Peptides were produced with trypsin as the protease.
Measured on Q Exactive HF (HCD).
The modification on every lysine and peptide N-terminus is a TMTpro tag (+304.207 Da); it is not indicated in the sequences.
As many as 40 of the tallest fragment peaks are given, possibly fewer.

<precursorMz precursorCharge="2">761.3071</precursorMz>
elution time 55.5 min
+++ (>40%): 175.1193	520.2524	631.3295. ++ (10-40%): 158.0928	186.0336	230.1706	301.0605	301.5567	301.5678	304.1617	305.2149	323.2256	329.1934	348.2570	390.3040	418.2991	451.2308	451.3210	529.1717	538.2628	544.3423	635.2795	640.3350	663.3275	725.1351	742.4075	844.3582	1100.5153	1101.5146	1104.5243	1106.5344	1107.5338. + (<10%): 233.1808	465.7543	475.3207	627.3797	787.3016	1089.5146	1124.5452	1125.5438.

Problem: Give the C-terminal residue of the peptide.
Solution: That is arginine (R).

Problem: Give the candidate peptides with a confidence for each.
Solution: LGS(ph)M(ox)DS(ph)FER
Estimated confidence: 99%

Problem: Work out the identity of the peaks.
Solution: y1 (175.1193) | y2 (304.1617) | y3 (451.2308) | b1 (418.2991) | b2 (475.3207) | y1-17 (158.0928) | y4-98 (520.2524) | y5-98 (635.2795) | b3-98 (544.3423) | a1 (390.3040) | cleaved tag (305.2149)